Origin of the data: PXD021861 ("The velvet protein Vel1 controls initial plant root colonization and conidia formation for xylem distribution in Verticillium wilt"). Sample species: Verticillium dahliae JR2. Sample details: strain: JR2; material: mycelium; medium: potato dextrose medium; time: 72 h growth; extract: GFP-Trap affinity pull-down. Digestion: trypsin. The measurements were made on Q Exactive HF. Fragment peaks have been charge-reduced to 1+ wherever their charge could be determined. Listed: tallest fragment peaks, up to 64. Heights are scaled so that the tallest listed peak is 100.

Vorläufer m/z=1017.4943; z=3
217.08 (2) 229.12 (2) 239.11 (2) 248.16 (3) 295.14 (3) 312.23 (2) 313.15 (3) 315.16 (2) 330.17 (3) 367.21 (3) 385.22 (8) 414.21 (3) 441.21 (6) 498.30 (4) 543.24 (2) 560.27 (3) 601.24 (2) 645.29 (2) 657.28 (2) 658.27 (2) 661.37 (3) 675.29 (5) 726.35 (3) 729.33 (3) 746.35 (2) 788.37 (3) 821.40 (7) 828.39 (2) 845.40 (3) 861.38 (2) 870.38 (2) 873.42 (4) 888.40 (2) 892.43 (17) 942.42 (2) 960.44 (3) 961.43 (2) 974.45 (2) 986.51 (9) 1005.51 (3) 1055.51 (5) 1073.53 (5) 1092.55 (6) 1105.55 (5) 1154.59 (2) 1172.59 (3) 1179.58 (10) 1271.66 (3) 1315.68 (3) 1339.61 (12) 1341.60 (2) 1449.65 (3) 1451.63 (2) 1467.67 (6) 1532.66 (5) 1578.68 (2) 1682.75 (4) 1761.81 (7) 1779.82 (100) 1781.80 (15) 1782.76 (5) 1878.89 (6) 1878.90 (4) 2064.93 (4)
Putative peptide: VVLDTGSSNLWVPSQQC[Carbamidomethyl]SSIAC[Carbamidomethyl]YLHTK
Estimated probability: 0.99
PTMs: carbamidomethylation on C17 and carbamidomethylation on C22
Matched intensity: 72%
Bond coverage: 17 of 26
From protein: Peptidase A1 domain-containing protein (BJF96_g4159, A0A2J8CLK8)
Residues: 99-125
Taxon: Verticillium dahliae
Precursor neutral mass: 3049.461 Da
Fragment matches: 248.16 (y2), 385.22 (y3), 498.30 (y4), 661.37 (y5), 821.40 (y6), 892.43 (y7), 1005.51 (y8), 1092.55 (y9), 1179.58 (y10), 1339.61 (y11), 1467.67 (y12), 1682.75 (y14), 1779.82 (y15), 1878.89 (y16), 2064.93 (y17), 312.23 (b3), 873.42 (b9), 986.51 (b10), 1172.59 (b11), 1271.66 (b12), 367.21 (y3-H2O), 1449.65 (y12-H2O), 1578.68 (y13-NH3), 1761.81 (y15-H2O), 1154.59 (b11-H2O), 217.08 (internal DT), 229.12 (internal LD), 239.11 (internal HT), 295.14 (internal PSQ-H2O), 313.15 (internal PSQ), 315.16 (internal SNL), 414.21 (internal NLW), 441.21 (internal PSQQ), 601.24 (internal PSQQC[Carbamidomethyl])